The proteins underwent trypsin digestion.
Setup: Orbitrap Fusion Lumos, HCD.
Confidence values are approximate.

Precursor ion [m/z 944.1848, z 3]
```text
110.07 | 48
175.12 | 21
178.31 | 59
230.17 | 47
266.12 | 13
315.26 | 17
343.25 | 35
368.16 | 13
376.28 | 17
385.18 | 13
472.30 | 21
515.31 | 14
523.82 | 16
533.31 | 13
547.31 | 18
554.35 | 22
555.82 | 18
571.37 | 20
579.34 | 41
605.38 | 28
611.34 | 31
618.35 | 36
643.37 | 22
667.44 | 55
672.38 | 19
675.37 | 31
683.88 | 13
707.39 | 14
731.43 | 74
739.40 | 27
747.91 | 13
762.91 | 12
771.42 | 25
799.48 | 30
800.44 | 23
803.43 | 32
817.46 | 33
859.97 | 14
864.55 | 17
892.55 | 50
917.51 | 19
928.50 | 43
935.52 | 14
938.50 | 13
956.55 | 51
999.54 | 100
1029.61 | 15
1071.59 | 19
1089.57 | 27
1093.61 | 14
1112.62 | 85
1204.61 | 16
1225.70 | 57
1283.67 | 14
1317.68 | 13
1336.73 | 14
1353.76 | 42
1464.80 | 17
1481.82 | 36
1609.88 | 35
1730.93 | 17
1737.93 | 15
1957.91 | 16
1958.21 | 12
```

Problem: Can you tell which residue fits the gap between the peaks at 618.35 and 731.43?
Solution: Delta = 113.08; match: leucine or isoleucine (L/I) (residue mass 113.08).

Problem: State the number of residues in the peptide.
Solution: 21 amino acid residues.

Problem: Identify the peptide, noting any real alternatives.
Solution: (+229.16)-LM(+15.99)QLPQHQQQQLLAQQQQQLR (0.99)

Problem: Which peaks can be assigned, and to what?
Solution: 999.54 y(8); 1112.62 y(9); 731.43 b(4); 1225.70 y(10); 667.44 b(4)-CH4SO; 956.55 b(6); 892.55 b(6)-CH4SO; 110.07 Imm-H; 230.17 cleaved tag; 928.50 y(7); 1353.76 y(11); 618.35 b(3); 1481.82 y(12); 1609.88 y(13); 343.25 b(1); 803.43 b(11)++; 675.37 b(9)++; 611.34 b(8)++; 739.40 b(10)++; 800.44 y(6); 554.35 b(3)-CH4SO; 175.12 y(1); 672.38 y(5); 547.31 b(7)++; 1464.80 y(12)-NH3; 315.26 a(1); 1737.93 y(14); 1029.61 b(7)-CH4SO; 859.97 b(12)++; 1093.61 b(7); 1336.73 y(11)-NH3; 385.18 int(QQQ); 938.50 precursor-NH3+++; 266.12 int(QH)
Probable co-eluting peptide: (+229.16)-IEVIDASNPDQTK(+229.16) (2+), giving 376.28 y(1); 472.30 b(2); 571.37 b(3); 605.38 y(3); 799.48 b(5); 817.46 y(5); 1071.59 b(8); 1089.57 y(8); 1204.61 y(9); 1283.67 b(10); 1317.68 y(10)